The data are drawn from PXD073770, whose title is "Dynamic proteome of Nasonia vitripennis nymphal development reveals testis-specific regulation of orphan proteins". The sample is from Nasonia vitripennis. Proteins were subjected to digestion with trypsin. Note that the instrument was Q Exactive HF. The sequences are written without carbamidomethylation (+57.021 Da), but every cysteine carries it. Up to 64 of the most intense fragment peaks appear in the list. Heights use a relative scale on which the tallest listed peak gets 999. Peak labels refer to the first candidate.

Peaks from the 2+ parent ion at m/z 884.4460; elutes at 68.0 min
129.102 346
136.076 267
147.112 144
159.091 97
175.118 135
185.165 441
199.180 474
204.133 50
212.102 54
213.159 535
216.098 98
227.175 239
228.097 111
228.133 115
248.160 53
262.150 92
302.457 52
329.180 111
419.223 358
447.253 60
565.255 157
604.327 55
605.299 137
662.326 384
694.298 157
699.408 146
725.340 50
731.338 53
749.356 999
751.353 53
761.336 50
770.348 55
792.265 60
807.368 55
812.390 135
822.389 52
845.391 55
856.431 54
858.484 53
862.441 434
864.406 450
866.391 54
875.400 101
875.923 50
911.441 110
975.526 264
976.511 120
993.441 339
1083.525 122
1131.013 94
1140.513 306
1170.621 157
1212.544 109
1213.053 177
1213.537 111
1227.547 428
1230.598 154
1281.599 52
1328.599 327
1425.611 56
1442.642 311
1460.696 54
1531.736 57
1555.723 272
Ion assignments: 213.159 (b2); 864.406 (y8); 185.165 (a2); 1227.547 (y11); 993.441 (y9); 1328.599 (y12); 1442.642 (y13); 1140.513 (y10); 1555.723 (y14); 565.255 (y5); 694.298 (y6); 175.118 (y1); 329.180 (internal LNT); 262.150 (y2); 1425.611 (y13-NH3); 875.923 (precursor-NH3++)
Top hit: IVLNTSFEGLESSESR [almost certain]
Formula: C75H122N20O29
Theoretical neutral mass: 1766.8687 Da
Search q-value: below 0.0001
Protein: Radial spoke head protein 9 homolog (A0A7M7HAE3)
Location: 171-186
Taxon: Nasonia vitripennis
Precursor neutral mass: 1766.877 Da